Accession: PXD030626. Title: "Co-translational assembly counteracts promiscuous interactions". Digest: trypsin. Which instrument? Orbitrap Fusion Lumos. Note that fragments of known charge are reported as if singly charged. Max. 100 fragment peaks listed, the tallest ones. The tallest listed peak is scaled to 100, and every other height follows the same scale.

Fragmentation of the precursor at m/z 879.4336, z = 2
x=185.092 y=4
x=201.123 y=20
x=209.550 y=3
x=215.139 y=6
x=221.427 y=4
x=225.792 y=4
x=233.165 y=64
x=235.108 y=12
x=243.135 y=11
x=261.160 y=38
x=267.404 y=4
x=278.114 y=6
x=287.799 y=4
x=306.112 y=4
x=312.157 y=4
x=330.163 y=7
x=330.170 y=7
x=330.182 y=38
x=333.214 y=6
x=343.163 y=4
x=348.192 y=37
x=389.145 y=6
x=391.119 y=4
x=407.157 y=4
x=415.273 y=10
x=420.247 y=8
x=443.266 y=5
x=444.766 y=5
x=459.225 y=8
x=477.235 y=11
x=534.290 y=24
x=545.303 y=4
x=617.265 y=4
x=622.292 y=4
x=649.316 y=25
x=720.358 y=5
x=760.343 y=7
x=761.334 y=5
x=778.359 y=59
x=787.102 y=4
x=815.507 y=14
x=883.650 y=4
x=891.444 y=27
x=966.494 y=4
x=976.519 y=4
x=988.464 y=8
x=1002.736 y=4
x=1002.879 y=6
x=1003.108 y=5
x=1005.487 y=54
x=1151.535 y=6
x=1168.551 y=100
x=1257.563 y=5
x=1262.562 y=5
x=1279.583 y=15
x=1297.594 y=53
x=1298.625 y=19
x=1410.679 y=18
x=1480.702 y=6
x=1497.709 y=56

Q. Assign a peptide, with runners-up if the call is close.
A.
1) IFSLEYNIEDNSSVK 0.99

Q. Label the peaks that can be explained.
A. 1168.551: y10, 233.165: a2, 778.359: y7, 1497.709: y13, 1005.487: y9, 1297.594: y11, 330.182: b3-H2O, 261.160: b2, 348.192: b3, 891.444: y8, 649.316: y6, 534.290: y5, 201.123: internal SL, 1410.679: y12, 1279.583: y11-H2O, 235.108: internal FS, 243.135: internal LE, 477.235: internal FSLE, 988.464: y9-NH3, 420.247: y4, 760.343: y7-H2O, 278.114: internal YN, 333.214: y3, 389.145: internal EYN-H2O, 215.139: internal LE-CO, 443.266: b4-H2O, 761.334: y7-NH3, 407.157: internal EYN